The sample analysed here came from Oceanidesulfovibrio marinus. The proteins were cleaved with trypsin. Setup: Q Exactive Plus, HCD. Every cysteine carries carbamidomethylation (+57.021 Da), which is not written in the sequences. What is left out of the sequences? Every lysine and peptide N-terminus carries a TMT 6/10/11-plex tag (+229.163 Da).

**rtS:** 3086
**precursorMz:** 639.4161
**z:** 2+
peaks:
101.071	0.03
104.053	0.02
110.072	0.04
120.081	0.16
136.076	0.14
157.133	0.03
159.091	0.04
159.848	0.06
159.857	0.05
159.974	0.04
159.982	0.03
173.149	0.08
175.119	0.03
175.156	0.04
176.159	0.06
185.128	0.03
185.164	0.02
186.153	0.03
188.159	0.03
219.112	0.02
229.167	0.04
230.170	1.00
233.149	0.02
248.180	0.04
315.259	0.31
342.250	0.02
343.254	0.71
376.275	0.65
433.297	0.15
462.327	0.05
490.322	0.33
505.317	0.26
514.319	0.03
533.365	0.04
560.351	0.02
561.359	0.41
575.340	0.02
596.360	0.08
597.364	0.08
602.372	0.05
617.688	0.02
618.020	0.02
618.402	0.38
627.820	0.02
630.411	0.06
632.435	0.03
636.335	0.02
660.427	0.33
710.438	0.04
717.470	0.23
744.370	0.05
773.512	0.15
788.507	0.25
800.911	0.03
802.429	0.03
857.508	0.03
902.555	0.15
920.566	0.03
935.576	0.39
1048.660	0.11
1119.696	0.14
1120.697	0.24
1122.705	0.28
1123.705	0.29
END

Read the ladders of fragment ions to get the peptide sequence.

The precursor appears at m/z 639.4161 with charge 2+; its neutral mass is 1276.818 Da.

The y series goes from the C-terminus, and its starting value is water plus a proton (19.018):
y1 376.275: +357.257 = K(+229.16)
y2 505.317: +129.042 = E
y3 618.402: +113.085 = L/I
y4 717.470: +99.068 = V
y5 788.507: +71.037 = A
y6 935.576: +147.069 = F
Between the last y ion and the whole peptide (MH+): 342.25 = L/I with the terminal +229.16

b ladder (N-terminus first), start = proton (1.007):
b1 343.254: +342.247 = L/I with the terminal +229.16
b2 490.322: +147.068 = F
b3 561.359: +71.037 = A
b4 660.427: +99.068 = V
b5 773.512: +113.085 = L/I
b6 902.555: +129.043 = E
What is left from the last b ion to MH+ less water: 357.26 = K(+229.16)

The matching peptide is LFAVLEK; 1276.816 Da is its calculated mass. The steps do not tell L from I, so the letters chosen there are not shown by the ladders.

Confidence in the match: confident
Annotated peaks:
230.170: tag ion
343.254: b1
376.275: y1
561.359: b3
935.576: y6
618.402: y3
660.427: b4
490.322: b2
315.259: a1
505.317: y2
788.507: y5
717.470: y4
120.081: imm F
902.555: b6
773.512: b5
630.411: parent-H2O²⁺
462.327: a2
533.365: a3
632.435: a4
219.112: internal FA